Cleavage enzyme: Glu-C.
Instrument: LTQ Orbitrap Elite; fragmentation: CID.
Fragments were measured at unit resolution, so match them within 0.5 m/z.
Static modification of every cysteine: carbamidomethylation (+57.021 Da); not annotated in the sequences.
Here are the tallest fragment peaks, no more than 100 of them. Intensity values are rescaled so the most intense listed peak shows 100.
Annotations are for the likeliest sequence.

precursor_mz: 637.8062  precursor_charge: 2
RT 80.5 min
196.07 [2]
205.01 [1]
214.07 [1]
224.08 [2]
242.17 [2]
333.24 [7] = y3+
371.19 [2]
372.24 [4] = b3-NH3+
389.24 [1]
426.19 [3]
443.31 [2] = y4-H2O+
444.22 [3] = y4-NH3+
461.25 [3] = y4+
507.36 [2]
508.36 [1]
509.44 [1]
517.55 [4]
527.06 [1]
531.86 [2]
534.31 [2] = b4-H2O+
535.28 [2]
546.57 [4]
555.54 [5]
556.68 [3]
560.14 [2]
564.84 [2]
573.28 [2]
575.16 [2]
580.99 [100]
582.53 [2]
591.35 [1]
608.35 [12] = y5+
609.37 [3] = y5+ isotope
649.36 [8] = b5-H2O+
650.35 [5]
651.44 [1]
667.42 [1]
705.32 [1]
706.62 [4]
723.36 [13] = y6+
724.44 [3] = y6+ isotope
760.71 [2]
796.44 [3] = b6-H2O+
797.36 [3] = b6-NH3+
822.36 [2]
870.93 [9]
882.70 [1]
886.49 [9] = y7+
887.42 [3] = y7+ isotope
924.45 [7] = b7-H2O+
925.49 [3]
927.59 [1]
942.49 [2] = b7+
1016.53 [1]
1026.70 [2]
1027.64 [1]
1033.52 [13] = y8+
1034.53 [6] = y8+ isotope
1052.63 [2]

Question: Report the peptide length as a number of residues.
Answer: The peptide has 10 residues.

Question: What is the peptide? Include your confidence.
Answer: {"QIFYDFQKGE": 0.99}

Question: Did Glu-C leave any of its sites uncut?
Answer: There are none.

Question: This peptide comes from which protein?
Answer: Glutathione S-transferase 2 (gst2, O59827), residues 31 to 40.

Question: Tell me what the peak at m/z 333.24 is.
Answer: Assignment for m/z 333.24: y3+, i.e. the last 3 residues (KGE), charge 1+.

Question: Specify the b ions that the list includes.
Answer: b7.